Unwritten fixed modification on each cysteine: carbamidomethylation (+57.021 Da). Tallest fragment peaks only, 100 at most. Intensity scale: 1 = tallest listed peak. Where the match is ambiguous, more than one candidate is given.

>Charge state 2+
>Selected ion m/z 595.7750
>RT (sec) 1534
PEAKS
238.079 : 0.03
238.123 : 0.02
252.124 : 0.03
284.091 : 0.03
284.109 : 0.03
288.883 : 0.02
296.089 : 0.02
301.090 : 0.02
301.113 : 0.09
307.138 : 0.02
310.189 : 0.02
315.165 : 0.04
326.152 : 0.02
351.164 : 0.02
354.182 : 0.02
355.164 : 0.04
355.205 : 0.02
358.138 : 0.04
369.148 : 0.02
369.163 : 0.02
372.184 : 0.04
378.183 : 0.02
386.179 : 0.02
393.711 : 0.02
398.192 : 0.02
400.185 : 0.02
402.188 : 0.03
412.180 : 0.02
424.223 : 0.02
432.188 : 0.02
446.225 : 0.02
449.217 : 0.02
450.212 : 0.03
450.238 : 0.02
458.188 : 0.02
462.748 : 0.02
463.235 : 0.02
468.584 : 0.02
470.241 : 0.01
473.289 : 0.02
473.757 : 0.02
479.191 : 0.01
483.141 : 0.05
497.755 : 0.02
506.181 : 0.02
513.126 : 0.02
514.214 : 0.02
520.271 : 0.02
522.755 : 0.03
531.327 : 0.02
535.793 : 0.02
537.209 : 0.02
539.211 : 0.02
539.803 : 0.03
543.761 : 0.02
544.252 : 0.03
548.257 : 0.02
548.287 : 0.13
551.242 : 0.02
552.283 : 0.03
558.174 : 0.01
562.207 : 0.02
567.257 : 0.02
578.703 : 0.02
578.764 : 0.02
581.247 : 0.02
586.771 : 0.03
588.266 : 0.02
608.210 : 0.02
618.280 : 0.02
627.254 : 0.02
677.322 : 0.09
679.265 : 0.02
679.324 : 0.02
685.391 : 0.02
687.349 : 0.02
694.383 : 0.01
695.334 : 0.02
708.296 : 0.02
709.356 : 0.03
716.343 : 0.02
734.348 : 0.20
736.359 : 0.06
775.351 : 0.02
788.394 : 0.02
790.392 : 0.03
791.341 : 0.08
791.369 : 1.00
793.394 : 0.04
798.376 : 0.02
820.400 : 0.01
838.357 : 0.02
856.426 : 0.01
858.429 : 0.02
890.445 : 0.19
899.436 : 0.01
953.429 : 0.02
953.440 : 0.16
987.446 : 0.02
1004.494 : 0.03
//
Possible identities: none found
Neutral mass: 1189.535 Da

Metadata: Derived from Caulobacter vibrioides NA1000. Recorded for this sample: strain: NA1000; medium: PYE. Proteolytic enzyme: trypsin. Acquisition instrument: timsTOF Pro.